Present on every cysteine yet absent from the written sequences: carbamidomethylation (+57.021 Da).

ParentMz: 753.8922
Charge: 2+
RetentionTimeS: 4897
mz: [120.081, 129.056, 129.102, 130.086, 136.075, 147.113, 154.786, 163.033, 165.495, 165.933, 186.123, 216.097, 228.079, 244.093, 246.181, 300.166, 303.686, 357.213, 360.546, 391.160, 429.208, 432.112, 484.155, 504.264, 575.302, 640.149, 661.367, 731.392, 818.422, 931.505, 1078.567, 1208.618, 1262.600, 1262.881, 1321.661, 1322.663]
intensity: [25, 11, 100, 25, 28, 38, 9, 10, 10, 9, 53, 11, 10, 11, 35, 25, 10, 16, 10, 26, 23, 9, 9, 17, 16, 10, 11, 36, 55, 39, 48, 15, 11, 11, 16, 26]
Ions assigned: 147.113: y1 +K, 246.181: y2 +V, 504.264: y4 +EE, 575.302: y5 +A, 731.392: y7 +GV, 818.422: y8 +S, 931.505: y9 +L, 1078.567: y10 +F, 1321.661: y12 +NE, 186.123: b2 +GK, 300.166: b3 +N, 429.208: b4 +E, 129.102: y1-H2O, 130.086: y1-NH3, 357.213: y3-H2O, 216.097: internal NE-CO, 244.093: internal NE, 391.160: internal NEF, 120.081: Imm-F, 1322.663: y12+i
Candidate sequences:
1. GKNEFLSGVAEEVK (99%)
Elemental formula: C66H107N17O23
Theoretical neutral mass: 1505.7726 Da
Cleavages seen: 10 of 13
Residues the ladder does not order: G1-K2, G8-V9

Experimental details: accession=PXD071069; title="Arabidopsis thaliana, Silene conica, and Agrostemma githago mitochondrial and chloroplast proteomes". Conditions of this sample: organism: Arabidopsis thaliana; strain: Col-0; material: purified chloroplasts from rosette leaves; time: about 9 weeks after sowing; medium: potting mix, short day (10 h light); extract: PreOmics iST lysis, S-trap tryptic digest. The enzyme used for digestion was trypsin. Instrument: Q Exactive HF; fragmentation: HCD.